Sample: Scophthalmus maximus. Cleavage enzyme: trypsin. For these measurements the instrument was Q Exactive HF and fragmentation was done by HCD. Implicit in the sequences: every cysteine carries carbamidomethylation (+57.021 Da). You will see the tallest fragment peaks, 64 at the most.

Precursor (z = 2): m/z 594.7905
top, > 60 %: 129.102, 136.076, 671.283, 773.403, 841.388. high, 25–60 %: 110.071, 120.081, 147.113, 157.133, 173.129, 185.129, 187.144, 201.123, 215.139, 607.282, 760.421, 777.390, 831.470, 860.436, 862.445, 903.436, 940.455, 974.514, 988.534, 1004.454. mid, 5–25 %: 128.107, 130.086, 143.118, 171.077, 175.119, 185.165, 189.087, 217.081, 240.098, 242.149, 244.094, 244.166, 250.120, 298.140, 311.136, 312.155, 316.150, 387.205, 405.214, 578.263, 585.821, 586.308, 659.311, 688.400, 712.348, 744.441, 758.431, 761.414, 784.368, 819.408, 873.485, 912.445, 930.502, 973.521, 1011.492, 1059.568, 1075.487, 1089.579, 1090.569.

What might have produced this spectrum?
IAYGIGEM(ox)YR
ID confidence: very strong

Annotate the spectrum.
imm(Y)	136.076
a2	157.133
y1	175.119
b2	185.129
b4-H2O	387.205
b4	405.214
y5-CH4SO	607.282
y5	671.283
y7-CH4SO	777.390
y6	784.368
y7	841.388
y8-CH4SO	940.455
y8	1004.454
y9-CH4SO	1011.492
y9	1075.487

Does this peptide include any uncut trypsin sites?
No, none.

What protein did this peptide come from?
L-2-hydroxyglutarate dehydrogenase, mitochondrial (SMAX5B_008959, A0A2U9CIR9), residues 453 to 462 (shared; other genes: 2).